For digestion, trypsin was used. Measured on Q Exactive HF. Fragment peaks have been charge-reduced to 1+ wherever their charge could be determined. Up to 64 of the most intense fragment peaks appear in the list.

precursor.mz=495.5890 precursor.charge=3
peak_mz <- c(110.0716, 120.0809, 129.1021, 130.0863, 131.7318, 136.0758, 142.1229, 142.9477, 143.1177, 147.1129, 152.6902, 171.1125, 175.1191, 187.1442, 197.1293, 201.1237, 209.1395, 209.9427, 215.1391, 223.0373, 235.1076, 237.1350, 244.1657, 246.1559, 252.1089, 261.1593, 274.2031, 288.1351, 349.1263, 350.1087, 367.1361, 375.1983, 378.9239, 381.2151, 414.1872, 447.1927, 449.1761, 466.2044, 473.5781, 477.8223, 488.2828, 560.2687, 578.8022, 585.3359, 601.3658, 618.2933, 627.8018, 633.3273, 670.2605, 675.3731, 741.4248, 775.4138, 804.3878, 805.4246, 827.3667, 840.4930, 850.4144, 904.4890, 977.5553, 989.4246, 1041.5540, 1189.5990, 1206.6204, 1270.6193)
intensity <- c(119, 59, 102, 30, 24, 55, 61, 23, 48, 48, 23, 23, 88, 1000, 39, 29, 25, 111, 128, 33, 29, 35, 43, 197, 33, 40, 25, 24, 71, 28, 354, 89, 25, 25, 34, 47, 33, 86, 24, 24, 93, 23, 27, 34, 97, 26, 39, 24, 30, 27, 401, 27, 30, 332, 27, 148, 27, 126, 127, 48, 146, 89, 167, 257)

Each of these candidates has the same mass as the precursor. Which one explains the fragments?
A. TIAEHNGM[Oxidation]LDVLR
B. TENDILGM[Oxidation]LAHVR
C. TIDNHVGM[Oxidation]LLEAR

Answer: C
How many b and y ions does each candidate match? 3 for A, 1 for B and 10 for C.

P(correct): 99%
Marked peaks:
mz,ion
175.1191,y1
246.1559,y2
375.1983,y3
488.2828,y4
601.3658,y5
805.4246,y7
904.4890,y8
1041.5540,y9
1270.6193,y11
215.1391,b2
741.4248,y7-CH4SO
840.4930,y8-CH4SO
977.5553,y9-CH4SO
1206.6204,y11-CH4SO
197.1293,b2-H2O
187.1442,a2
209.1395,int. HV-CO
237.1350,int. HV
252.1089,int. NH
367.1361,int. DNH
466.2044,int. DNHV
110.0716,imm(H)